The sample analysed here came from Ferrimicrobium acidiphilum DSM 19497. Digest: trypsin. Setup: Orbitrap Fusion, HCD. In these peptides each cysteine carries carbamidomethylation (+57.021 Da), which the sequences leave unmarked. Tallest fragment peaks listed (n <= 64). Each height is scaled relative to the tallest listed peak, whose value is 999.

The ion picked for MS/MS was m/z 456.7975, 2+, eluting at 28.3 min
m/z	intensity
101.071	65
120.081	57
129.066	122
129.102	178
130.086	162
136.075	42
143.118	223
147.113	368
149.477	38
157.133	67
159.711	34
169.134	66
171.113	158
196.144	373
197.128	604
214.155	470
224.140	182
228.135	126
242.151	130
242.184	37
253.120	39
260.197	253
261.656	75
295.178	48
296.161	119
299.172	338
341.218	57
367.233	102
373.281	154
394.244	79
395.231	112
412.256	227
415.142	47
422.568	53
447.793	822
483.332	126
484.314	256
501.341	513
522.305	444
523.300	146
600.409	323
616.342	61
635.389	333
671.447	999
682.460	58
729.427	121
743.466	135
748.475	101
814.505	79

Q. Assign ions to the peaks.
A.
m/z 147.113: y1 +K
m/z 260.197: y2 +L
m/z 373.281: y3 +I
m/z 501.341: y4 +Q
m/z 600.409: y5 +V
m/z 671.447: y6 +A
m/z 242.151: b2 +QI
m/z 412.256: b4 +AV
m/z 129.102: y1-H2O
m/z 130.086: y1-NH3
m/z 483.332: y4-H2O
m/z 484.314: y4-NH3
m/z 224.140: b2-H2O
m/z 295.178: b3-H2O
m/z 296.161: b3-NH3
m/z 394.244: b4-H2O
m/z 395.231: b4-NH3
m/z 522.305: b5-H2O
m/z 635.389: b6-H2O
m/z 748.475: b7-H2O
m/z 101.071: a1
m/z 214.155: a2
m/z 447.793: prec-H2O^2
m/z 143.118: internal-AV-CO
m/z 171.113: internal-AV
m/z 228.135: internal-VQ
m/z 299.172: internal-AVQ
m/z 341.218: internal-VQI

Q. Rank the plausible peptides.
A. QIAVQILK
ID confidence: 0.99